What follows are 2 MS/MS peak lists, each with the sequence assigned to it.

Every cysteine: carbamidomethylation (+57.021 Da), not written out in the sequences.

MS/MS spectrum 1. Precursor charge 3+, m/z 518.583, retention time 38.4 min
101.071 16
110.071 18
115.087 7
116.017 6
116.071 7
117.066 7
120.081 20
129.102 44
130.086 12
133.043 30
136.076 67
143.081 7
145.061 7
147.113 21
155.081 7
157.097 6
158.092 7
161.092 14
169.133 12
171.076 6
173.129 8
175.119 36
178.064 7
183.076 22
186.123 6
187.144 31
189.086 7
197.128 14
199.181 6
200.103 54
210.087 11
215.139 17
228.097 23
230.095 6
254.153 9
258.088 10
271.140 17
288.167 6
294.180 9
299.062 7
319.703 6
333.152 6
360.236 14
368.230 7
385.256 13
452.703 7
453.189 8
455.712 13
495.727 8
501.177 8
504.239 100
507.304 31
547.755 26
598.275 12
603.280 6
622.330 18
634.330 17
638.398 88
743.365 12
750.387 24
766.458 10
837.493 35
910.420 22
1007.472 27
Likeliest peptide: GSTLTSPCQDFGKR
Assignment confidence: 0.99
Molecular formula: C64H104N20O23S
Calculated mass: 1552.7304 Da
Cleavages seen: 10 of 13
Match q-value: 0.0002
Explained peaks: 101.071: imm(Q) | 117.066: a2 | 120.081: imm(F) | 133.043: imm(C(cam)) | 145.061: b2 | 158.092: y1-NH3 | 175.119: y1 | 228.097: b3-H2O | 254.153: y4++ | 360.236: y3 | 455.712: y7++ | 495.727: y8-NH3++ | 501.177: internal PCQD | 504.239: y8++ | 507.304: y4 | 547.755: y9++ | 598.275: y10++ | 622.330: y5 | 750.387: y6 | 910.420: y7 | 1007.472: y8

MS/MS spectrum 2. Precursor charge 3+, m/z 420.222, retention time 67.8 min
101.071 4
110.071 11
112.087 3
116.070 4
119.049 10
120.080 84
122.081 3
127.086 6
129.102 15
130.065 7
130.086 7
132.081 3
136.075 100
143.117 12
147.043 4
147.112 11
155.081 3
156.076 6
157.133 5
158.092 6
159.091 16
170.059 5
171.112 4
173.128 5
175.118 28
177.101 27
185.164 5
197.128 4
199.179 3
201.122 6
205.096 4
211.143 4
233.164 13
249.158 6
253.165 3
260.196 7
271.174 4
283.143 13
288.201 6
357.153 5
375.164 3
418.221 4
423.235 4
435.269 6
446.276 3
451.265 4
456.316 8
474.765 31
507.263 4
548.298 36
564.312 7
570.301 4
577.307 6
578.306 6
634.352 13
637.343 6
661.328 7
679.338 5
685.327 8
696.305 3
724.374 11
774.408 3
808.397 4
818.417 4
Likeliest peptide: YFIRDEFLR
Assignment confidence: 0.99
Molecular formula: C60H87N15O15
Calculated mass: 1257.6506 Da
Cleavages seen: 8 of 8
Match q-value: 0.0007
Explained peaks: 112.087: imm(R-NH3) | 120.080: imm(F) | 136.075: imm(Y) | 158.092: y1-NH3 | 175.118: y1 | 271.174: y2-NH3 | 283.143: a2 | 288.201: y2 | 418.221: y6++ | 435.269: y3 | 474.765: y7++ | 548.298: y8++ | 564.312: y4 | 661.328: y5-H2O | 679.338: y5 | 818.417: y6-NH3

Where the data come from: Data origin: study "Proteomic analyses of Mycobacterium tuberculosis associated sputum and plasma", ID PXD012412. The study covers Mycobacterium tuberculosis and Homo sapiens. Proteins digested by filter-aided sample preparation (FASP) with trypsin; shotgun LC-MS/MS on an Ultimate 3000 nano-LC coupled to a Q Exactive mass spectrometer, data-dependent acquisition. Protease: trypsin. Setup: Q Exactive, HCD.